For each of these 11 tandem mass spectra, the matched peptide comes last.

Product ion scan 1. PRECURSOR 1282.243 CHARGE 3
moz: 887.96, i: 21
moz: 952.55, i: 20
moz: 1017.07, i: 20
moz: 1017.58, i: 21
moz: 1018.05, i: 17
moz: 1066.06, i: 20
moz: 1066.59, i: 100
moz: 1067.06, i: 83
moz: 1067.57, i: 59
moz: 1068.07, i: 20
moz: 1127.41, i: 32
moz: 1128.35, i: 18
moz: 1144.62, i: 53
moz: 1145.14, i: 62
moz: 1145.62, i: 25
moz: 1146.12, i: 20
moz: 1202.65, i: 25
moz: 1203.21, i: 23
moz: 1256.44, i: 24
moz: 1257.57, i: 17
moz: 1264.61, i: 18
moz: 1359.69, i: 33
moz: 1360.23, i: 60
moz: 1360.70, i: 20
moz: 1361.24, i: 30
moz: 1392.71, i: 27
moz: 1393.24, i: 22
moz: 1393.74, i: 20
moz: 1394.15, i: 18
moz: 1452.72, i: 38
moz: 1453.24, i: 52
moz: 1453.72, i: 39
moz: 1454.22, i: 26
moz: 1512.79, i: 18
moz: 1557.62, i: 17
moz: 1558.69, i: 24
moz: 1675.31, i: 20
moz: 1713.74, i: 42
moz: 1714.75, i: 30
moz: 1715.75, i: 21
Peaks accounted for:
| m/z | ion |
|---|---|
| 1127.41 | y10 |
| 1256.44 | y11 +E |
| 1557.62 | y14 +DSV |
| 1713.74 | y16 +GV |
| 887.96 | b10(2+) |
| 952.55 | b11(2+) +E |
| 1017.07 | b12(2+) +E |
| 1066.59 | b13(2+) +V |
| 1144.62 | b15(2+) +GV |
| 1359.69 | b19(2+) |
| 1452.72 | b21(2+) +GE |
| 1128.35 | y10 M+1 |
| 1257.57 | y11 M+1 |
| 1714.75 | y16 M+1 |
Matches:
1. [iTRAQ8plex]-EDMAALEK[iTRAQ8plex]DYEEVGVDSVEGEGEEEGEEY: probable
Matched intensity: 37%
Precursor neutral mass: 3843.707 Da

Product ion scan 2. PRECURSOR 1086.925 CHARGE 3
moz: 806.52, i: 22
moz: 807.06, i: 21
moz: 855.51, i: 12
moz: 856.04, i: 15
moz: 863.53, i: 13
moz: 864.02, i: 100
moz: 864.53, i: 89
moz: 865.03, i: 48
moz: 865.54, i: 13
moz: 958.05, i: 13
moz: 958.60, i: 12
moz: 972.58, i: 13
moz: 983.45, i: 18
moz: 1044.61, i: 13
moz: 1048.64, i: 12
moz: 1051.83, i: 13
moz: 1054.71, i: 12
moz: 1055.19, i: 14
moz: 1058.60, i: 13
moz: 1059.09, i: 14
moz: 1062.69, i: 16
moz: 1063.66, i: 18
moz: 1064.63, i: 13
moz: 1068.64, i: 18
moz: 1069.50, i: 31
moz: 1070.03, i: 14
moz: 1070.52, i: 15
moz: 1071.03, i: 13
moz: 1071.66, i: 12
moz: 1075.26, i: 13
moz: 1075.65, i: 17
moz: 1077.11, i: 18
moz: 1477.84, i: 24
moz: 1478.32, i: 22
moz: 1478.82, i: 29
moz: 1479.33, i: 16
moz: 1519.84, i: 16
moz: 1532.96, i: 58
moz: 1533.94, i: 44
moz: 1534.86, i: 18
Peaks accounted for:
| m/z | ion |
|---|---|
| 1062.69 | y7 |
| 1532.96 | y12 |
| 864.53 | b5 |
| 806.52 | b9(2+) |
| 864.02 | b10(2+) +D |
| 1063.66 | b14(2+) |
| 1044.61 | y7-H2O |
| 1054.71 | b14-H2O(2+) |
| 1533.94 | y12 M+1 |
Matches:
1. [iTRAQ8plex]-NGFIQSLK[iTRAQ8plex]DDPSQSANLLAEAK[iTRAQ8plex]: probable
Matched intensity: 41%
Protein's organism: Staphylococcus aureus
Precursor neutral mass: 3257.753 Da

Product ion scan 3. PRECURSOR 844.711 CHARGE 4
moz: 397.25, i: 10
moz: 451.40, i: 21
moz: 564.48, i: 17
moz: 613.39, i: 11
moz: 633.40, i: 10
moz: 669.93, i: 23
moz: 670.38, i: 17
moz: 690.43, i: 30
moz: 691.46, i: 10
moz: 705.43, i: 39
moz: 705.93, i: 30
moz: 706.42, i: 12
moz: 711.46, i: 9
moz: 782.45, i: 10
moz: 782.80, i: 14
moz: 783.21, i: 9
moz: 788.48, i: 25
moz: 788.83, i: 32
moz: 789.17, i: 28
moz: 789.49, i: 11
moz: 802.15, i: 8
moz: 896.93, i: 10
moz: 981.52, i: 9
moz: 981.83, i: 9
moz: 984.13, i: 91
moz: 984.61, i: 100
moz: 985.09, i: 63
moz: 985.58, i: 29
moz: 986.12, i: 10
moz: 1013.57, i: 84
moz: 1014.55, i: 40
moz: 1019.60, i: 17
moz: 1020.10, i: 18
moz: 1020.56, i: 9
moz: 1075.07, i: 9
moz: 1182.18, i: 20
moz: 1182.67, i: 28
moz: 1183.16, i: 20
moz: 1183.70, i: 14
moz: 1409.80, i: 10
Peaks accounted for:
| m/z | ion |
|---|---|
| 451.40 | y1 +K[iTRAQ8plex] |
| 564.48 | y2 +L |
| 711.46 | y3 +F |
| 984.13 | y16(2+) |
| 1019.60 | y17(2+) +A |
| 1182.18 | y20(2+) +PDL |
| 633.40 | b3 +[iTRAQ8plex]-QEA |
| 690.43 | b4 +G |
| 1013.57 | b7 +PPE |
| 613.39 | b9(2+) +PD |
| 669.93 | b10(2+) +L |
| 1409.80 | b11 +A |
| 705.43 | b11(2+) |
| 1075.07 | b18(2+) |
| 788.83 | b13-H2O(2+) |
| 691.46 | b4 M+1 |
| 1014.55 | b7 M+1 |
Matches:
1. [iTRAQ8plex]-QEAGPPEPDLAPSSQLLLGSQGTSFLK[iTRAQ8plex]: probable
Matched intensity: 49%
Protein's organism: Mus musculus
Precursor neutral mass: 3374.815 Da

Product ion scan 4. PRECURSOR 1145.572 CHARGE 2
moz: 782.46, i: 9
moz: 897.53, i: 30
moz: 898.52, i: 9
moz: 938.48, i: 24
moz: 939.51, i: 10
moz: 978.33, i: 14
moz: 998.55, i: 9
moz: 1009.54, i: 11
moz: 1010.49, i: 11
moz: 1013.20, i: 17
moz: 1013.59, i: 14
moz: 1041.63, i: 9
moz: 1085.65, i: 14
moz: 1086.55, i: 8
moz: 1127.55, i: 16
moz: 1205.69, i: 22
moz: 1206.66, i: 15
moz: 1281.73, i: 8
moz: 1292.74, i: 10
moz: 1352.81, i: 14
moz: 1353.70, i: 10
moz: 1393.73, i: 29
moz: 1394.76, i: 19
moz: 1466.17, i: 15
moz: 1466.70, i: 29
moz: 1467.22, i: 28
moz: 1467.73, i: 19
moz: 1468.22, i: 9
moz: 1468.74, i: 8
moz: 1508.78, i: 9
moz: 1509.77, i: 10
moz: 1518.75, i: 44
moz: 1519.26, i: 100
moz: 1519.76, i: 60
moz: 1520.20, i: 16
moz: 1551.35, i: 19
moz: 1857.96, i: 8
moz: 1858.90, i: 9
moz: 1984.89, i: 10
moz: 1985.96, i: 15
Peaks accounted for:
| m/z | ion |
|---|---|
| 938.48 | y8 |
| 1009.54 | y9 +A |
| 1205.69 | y11 +PV |
| 1292.74 | y12 +S |
| 1393.73 | y13 +T |
| 1508.78 | y14 +D |
| 1857.96 | y17 +SYV |
| 782.46 | b4 |
| 897.53 | b5 +D |
| 998.55 | b6 +T |
| 1085.65 | b7 +S |
| 1281.73 | b9 +PV |
| 1352.81 | b10 +A |
| 898.52 | b5 M+1 |
| 939.51 | y8 M+1 |
| 1086.55 | b7 M+1 |
| 1206.66 | y11 M+1 |
| 1353.70 | b10 M+1 |
| 1394.76 | y13 M+1 |
| 1858.90 | y17 M+1 |
Matches:
1. [iTRAQ8plex]-QSYVDTSPVAPVSYADMR: probable
Matched intensity: 37%
Protein's organism: Mus musculus
Precursor neutral mass: 2289.129 Da

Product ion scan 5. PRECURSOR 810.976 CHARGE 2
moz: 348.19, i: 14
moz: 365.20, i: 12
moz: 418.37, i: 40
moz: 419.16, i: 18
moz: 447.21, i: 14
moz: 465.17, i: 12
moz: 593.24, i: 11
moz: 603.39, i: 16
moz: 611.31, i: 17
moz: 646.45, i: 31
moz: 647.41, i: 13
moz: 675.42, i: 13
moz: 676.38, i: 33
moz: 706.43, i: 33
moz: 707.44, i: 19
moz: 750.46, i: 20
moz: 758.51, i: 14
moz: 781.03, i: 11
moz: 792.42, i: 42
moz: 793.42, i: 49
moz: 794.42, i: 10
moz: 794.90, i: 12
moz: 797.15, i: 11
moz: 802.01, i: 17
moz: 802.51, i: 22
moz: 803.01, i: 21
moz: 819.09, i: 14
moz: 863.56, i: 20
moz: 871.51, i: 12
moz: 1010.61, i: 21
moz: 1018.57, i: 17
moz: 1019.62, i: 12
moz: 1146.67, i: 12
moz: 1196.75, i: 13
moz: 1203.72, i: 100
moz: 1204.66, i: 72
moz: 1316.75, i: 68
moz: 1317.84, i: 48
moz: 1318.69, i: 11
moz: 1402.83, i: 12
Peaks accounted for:
| m/z | ion |
|---|---|
| 611.31 | y4 |
| 758.51 | y5 +F |
| 871.51 | y6 +L |
| 1018.57 | y7 +F |
| 1146.67 | y8 +Q |
| 1203.72 | y9 +G |
| 418.37 | b1 +[iTRAQ8plex]-I |
| 603.39 | b3 +GQ |
| 750.46 | b4 +F |
| 863.56 | b5 +L |
| 1010.61 | b6 +F |
| 1196.75 | b7 +W |
| 1316.75 | b8-NH3 |
| 447.21 | a2 |
| 802.01 | prec-H2O(2+) |
| 1019.62 | y7 M+1 |
| 1204.66 | y9 M+1 |
| 1317.84 | b8-NH3 M+1 |
Matches:
1. [iTRAQ8plex]-IGQFLFWHLR: secure
Matched intensity: 56%
Protein's organism: Mus musculus
Precursor neutral mass: 1619.937 Da

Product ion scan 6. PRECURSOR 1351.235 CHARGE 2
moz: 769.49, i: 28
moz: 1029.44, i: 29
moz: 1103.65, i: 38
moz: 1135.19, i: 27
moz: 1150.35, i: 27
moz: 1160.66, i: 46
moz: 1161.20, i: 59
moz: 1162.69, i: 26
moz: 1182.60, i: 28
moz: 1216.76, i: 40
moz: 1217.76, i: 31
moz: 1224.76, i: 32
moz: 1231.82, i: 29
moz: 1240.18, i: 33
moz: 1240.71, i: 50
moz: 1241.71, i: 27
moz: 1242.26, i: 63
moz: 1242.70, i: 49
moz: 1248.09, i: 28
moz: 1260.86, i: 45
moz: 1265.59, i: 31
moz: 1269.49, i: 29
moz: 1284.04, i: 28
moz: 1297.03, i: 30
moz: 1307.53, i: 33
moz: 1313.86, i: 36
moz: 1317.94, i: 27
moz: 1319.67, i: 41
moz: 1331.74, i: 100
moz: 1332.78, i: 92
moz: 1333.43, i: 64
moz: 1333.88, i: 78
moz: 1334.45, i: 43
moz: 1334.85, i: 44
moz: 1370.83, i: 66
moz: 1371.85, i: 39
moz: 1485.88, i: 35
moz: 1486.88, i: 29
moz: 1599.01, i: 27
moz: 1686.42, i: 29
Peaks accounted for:
| m/z | ion |
|---|---|
| 769.49 | y4 |
| 1370.83 | y9 |
| 1485.88 | y10 +D |
| 1599.01 | y11 +I |
| 1103.65 | b7 |
| 1216.76 | b8 +I |
| 1331.74 | b9 +D |
| 1217.76 | b8 M+1 |
| 1332.78 | b9 M+1 |
| 1371.85 | y9 M+1 |
| 1486.88 | y10 M+1 |
Matches:
1. [iTRAQ8plex]-ESGQLFHIDFGHFLGNFK[iTRAQ8plex]: probable
Matched intensity: 32%
Precursor neutral mass: 2700.455 Da

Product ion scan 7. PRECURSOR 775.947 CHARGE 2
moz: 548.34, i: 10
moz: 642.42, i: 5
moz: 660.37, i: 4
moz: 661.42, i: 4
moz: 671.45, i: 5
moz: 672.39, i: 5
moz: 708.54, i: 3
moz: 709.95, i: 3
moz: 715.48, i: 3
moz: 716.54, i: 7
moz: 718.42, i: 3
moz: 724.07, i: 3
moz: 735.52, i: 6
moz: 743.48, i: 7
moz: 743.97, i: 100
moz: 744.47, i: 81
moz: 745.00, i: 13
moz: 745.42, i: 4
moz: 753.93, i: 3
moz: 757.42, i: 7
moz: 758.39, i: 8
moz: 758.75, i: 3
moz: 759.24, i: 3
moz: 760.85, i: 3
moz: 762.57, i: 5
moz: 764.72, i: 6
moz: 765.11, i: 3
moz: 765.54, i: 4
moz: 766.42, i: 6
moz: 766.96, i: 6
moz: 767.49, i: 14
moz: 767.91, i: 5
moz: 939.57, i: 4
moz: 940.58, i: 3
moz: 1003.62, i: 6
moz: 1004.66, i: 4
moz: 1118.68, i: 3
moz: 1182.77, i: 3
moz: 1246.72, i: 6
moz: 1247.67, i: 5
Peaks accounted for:
| m/z | ion |
|---|---|
| 642.42 | y5 |
| 743.48 | y6 +T |
| 1003.62 | y8 +M[Oxidation]L |
| 1118.68 | y9 +D |
| 548.34 | b2 +[iTRAQ8plex]-QD |
| 1246.72 | b8-NH3 |
| 766.96 | prec-H2O(2+) |
| 1247.67 | b8-NH3 M+1 |
Matches:
1. [iTRAQ8plex]-QDM[Oxidation]LTLQIIR: probable
Matched intensity: 13%
Protein's organism: Mus musculus
Precursor neutral mass: 1549.879 Da

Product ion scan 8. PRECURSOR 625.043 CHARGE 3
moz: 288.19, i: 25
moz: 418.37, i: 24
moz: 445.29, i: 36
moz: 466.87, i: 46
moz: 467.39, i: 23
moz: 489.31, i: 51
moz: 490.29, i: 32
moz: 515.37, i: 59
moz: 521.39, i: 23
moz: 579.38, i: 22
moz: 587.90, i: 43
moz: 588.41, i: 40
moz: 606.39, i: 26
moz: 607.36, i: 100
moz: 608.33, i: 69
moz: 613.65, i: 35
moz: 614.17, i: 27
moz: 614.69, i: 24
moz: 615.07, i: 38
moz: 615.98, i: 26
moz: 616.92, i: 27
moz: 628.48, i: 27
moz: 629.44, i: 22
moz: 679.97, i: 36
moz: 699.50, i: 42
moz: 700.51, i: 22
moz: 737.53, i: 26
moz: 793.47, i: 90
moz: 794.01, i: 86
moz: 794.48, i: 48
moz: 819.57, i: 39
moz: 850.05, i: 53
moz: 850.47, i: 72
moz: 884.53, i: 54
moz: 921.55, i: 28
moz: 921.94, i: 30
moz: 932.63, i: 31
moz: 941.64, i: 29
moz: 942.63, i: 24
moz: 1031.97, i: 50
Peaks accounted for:
| m/z | ion |
|---|---|
| 288.19 | y2 +LR |
| 515.37 | y4 +NL |
| 628.48 | y5 +L |
| 699.50 | y6 +A |
| 941.64 | y8 +NQ |
| 418.37 | b1 +[iTRAQ8plex]-I |
| 606.39 | b3 +TS |
| 819.57 | b5 +VN |
| 932.63 | b6 +I |
| 587.90 | b8(2+) +NQ |
| 679.97 | b10(2+) +AL |
| 793.47 | b12(2+) +NL |
| 850.47 | b13(2+) +L |
| 700.51 | y6 M+1 |
Matches:
1. [iTRAQ8plex]-ITSVNINQALNLLR: secure
Matched intensity: 35%
Protein's organism: Mus musculus
Precursor neutral mass: 1872.107 Da

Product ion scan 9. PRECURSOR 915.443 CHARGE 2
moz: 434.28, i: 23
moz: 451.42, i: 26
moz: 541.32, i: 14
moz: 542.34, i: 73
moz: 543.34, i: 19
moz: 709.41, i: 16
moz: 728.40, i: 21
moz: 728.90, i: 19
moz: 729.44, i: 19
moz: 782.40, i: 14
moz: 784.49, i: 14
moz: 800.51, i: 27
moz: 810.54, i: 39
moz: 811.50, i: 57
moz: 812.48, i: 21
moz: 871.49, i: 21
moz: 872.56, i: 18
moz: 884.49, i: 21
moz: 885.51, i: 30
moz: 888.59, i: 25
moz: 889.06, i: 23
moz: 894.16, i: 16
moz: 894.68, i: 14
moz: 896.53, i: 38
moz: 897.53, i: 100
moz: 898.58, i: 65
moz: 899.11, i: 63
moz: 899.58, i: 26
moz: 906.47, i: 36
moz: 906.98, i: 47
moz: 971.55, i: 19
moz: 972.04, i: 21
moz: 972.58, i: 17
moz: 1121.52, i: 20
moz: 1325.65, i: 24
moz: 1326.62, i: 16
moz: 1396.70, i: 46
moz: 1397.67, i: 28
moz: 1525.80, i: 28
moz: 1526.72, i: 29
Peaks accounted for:
| m/z | ion |
|---|---|
| 784.49 | y7 |
| 871.49 | y8 +S |
| 1121.52 | y10 +SY |
| 1325.65 | y12 +GF |
| 1396.70 | y13 +A |
| 434.28 | b1 +[iTRAQ8plex]-E |
| 709.41 | b4 +AGF |
| 906.47 | prec-H2O(2+) |
| 1326.62 | y12 M+1 |
| 1397.67 | y13 M+1 |
Matches:
1. [iTRAQ8plex]-EAGFSYSHTGLSNR: probable
Matched intensity: 20%
Protein's organism: Mus musculus
Precursor neutral mass: 1828.871 Da

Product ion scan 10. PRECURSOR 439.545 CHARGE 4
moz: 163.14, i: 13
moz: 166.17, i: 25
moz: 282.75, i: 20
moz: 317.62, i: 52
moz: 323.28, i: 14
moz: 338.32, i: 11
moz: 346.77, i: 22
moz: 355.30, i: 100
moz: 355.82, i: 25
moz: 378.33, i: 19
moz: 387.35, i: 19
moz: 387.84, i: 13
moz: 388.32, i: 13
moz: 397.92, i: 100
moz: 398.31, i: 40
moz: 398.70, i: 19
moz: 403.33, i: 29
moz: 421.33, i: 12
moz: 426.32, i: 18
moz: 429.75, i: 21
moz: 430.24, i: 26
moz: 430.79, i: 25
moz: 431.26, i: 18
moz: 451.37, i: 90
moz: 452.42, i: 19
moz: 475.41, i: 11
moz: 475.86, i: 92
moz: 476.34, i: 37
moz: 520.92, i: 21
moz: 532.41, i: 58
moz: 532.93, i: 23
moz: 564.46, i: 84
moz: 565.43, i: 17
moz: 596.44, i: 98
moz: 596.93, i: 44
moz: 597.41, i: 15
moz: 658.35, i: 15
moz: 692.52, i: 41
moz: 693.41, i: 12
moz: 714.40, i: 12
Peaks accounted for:
| m/z | ion |
|---|---|
| 451.37 | y1 +K[iTRAQ8plex] |
| 564.46 | y2 +L |
| 282.75 | y2(2+) |
| 692.52 | y3 +Q |
| 346.77 | y3(2+) |
| 403.33 | y4(2+) +L |
| 426.32 | b2(2+) +[iTRAQ8plex]-K[iTRAQ8plex]N |
| 475.86 | b3(2+) +V |
| 532.41 | b4(2+) +L |
| 596.44 | b5(2+) +Q |
| 452.42 | y1 M+1 |
| 565.43 | y2 M+1 |
| 693.41 | y3 M+1 |
Matches:
1. [iTRAQ8plex]-K[iTRAQ8plex]NVLQLK[iTRAQ8plex]: secure
Matched intensity: 45%
Protein's organism: Mus musculus
Precursor neutral mass: 1754.151 Da

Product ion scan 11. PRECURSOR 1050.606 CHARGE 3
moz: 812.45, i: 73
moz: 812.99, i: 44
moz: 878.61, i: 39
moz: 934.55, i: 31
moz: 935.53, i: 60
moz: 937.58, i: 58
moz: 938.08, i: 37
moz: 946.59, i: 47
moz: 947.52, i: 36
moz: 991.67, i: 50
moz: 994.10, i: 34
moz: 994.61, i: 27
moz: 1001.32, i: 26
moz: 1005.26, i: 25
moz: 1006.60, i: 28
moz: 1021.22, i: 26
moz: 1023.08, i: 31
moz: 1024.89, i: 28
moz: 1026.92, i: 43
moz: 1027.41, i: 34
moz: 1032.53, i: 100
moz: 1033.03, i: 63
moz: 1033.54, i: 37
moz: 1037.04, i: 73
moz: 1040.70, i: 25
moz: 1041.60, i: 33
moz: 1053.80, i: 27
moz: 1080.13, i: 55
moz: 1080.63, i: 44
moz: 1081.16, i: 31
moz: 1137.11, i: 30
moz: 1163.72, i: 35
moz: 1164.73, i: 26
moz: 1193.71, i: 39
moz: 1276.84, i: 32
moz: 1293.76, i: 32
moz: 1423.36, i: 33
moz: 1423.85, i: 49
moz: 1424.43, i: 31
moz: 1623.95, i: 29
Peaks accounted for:
| m/z | ion |
|---|---|
| 878.61 | y5 |
| 991.67 | y6 +I |
| 1163.72 | y8 +GD |
| 1276.84 | y9 +L |
| 935.53 | y14(2+) |
| 1623.95 | b8 |
| 937.58 | b10(2+) +LH |
| 994.10 | b11(2+) +L |
| 1080.13 | b13(2+) +GD |
| 1137.11 | b14(2+) +I |
| 1164.73 | y8 M+1 |
Matches:
1. [iTRAQ8plex]-K[iTRAQ8plex]EREEDIDLHLGDILTVNK[iTRAQ8plex]: probable
Matched intensity: 28%
Protein's organism: Mus musculus
Precursor neutral mass: 3148.796 Da

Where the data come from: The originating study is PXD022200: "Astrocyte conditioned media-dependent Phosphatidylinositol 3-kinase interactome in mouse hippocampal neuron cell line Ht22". Derived from Mus musculus. Light formalin crosslinking, p85 PI3K immunoprecipitation, urea denaturation, TCEP/4-vinylpyridine, trypsin digest, iTRAQ 8plex, pooled; C18 pH 2 cleanup plus high-pH RP fractions; 260-min nano-LC C18, Orbitrap Fusion SPS-MS3 reporter quantification. Recorded for this sample: strain: Ht22; material: cells; extract: PI3K p85 immunoprecipitate; mixed channels: astrocyte conditioned media x3, cell-free media x3, blocking-peptide negative control. The proteins were cleaved with trypsin. Spectra were acquired by CID fragmentation; the instrument was Orbitrap Fusion. MS2 resolution: low (0.5 m/z tolerance).